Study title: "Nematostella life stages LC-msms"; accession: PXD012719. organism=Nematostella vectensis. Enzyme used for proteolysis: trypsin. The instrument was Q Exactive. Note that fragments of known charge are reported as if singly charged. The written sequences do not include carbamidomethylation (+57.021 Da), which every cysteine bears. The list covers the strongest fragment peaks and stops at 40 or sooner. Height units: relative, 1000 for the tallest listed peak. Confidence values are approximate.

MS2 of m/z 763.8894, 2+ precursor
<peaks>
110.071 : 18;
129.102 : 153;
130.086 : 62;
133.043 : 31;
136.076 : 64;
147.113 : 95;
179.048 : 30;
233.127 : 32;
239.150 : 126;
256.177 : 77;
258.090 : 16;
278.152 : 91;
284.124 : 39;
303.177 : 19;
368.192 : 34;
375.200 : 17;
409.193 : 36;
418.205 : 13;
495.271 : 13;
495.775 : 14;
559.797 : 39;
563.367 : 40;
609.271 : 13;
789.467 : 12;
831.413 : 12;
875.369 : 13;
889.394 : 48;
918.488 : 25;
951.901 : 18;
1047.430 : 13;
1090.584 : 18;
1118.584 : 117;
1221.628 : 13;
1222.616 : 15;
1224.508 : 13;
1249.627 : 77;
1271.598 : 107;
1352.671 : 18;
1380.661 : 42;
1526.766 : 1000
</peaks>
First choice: VRPPLPEEAEMMK - 99%
Modifications: none
Calculated mass: 1525.7633 Da
Mass error: +0.6 ppm
Explained intensity: 83%
Order not fixed by the main ion series: V1-R2, P3-L5, P6-E7
Peak identities: 1526.766 precursor | 129.102 y1-H2O | 239.150 b2-NH3 | 1118.584 b10 | 1271.598 y11 | 147.113 y1 | 278.152 y2 | 1249.627 b11 | 256.177 b2 | 130.086 y1-NH3 | 1380.661 b12 | 563.367 b5 | 559.797 b10++ | 409.193 y3 | 918.488 b8 | 1352.671 a12 | 1090.584 a10 | 495.775 b9++ isotope | 495.271 b9++ | 1221.628 a11 | 609.271 y5 | 789.467 b7